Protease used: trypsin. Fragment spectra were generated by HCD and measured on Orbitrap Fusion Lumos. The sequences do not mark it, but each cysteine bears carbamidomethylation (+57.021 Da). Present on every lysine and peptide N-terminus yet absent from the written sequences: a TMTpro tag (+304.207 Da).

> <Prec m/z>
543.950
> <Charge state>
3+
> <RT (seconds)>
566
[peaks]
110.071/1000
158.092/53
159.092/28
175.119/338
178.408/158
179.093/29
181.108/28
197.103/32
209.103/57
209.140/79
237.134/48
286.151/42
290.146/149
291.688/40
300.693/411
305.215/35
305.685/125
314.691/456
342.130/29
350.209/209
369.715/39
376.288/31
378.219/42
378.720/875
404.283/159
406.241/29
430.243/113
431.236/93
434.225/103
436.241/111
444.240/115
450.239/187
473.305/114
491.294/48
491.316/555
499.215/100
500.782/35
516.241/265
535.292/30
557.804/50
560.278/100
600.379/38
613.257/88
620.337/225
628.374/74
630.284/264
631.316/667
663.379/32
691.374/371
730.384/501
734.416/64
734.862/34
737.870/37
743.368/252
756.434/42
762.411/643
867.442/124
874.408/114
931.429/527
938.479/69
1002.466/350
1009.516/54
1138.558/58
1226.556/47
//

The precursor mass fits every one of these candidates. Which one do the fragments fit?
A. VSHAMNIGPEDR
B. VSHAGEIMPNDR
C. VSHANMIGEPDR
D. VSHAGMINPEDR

D, VSHAGMINPEDR. Matched ions (b and y): 12 for A, 13 for B, 12 for C and 19 for D.

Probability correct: 99%
Ion assignments:
- y1 +R, 175.119
- y2 +D, 290.146
- y4 +PE, 516.241
- y5 +N, 630.284
- y6 +I, 743.368
- y7 +M, 874.408
- y8 +G, 931.429
- y9 +A, 1002.466
- y11 +SH, 1226.556
- b1 +V, 404.283
- b2 +S, 491.316
- b3 +H, 628.374
- b3++, 314.691
- b4++ +A, 350.209
- b5 +G, 756.434
- b5++, 378.720
- b6++ +M, 444.240
- b7++ +I, 500.782
- b8++ +N, 557.804
- y1-NH3, 158.092
- y4-NH3, 499.215
- y5-NH3, 613.257
- b2-H2O, 473.305
- b3-H2O++, 305.685
- b5-H2O++, 369.715
- a1, 376.288
- a3, 600.379
- internal HA-CO, 181.108
- internal HA, 209.103
- internal PED, 342.130
- imm H, 110.071
- whole tag, 305.215